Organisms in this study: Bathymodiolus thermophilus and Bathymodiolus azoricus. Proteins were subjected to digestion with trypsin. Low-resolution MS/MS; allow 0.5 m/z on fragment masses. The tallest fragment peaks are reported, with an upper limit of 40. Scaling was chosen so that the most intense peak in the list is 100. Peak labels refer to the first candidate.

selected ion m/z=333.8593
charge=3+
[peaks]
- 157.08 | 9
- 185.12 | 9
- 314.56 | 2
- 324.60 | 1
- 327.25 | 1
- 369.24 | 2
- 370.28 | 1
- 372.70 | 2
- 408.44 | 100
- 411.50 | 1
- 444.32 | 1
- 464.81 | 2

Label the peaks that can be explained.
mz,ion
372.70,y(6)++
408.44,y(7)++ +A
185.12,b(2)+ +AI
157.08,a(2)+

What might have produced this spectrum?
AIAYHPSIK [99%]

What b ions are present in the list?
b2.

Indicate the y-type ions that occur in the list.
y6 and y7.